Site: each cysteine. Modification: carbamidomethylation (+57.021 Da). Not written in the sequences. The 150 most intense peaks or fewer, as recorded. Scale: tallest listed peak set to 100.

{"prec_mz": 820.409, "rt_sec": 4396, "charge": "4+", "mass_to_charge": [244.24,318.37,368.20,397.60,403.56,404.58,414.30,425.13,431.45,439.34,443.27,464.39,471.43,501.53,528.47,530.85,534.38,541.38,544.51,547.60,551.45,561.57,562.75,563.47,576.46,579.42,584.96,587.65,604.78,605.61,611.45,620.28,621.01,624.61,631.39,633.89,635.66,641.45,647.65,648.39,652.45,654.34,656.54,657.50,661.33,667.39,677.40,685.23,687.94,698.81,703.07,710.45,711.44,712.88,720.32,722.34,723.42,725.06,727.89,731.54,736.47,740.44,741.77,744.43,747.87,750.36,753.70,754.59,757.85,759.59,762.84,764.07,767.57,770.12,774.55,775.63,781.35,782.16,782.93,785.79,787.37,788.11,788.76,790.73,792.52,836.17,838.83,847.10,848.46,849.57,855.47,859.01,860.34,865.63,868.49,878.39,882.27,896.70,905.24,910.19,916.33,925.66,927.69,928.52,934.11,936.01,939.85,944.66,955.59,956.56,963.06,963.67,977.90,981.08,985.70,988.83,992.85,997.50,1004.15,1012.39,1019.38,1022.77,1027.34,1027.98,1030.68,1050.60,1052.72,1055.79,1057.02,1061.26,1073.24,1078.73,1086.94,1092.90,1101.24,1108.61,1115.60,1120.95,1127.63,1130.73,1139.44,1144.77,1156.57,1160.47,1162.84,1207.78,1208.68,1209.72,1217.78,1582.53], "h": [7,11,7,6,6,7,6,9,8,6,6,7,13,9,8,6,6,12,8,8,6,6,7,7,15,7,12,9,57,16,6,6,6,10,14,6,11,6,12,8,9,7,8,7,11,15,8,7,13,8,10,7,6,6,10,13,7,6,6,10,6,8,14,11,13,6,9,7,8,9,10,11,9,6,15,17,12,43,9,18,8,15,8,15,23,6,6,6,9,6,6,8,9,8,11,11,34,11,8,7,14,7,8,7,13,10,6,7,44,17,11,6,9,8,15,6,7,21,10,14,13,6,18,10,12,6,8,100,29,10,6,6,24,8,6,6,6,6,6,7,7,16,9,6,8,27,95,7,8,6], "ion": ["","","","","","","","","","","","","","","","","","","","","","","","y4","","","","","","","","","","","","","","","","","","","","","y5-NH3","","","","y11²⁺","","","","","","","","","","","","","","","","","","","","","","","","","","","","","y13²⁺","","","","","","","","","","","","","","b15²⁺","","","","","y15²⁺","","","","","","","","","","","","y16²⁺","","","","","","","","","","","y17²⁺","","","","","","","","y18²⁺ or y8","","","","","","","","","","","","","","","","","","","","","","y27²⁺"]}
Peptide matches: {"N[Deamidated]VKENIQDNISLFSLGMGFDVDYDFLKR": "long shot, 20%", "NVKENIQDN[Deamidated]ISLFSLGMGFDVDYDFLKR": "long shot, 20%", "NVKENIQDNISLFSLGMGFDVDYDFLKR isolated at M+1": "long shot, 10%", "NVKEN[Deamidated]IQDNISLFSLGMGFDVDYDFLKR": "long shot, 10%", "anything else": "toss-up, 40%"}
Neutral mass: 3277.607 Da

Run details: The sample analysed here came from Homo sapiens. The sample was digested using trypsin. Which instrument and fragmentation? LTQ Orbitrap Velos and CID. Fragment m/z values are accurate only to about 0.5.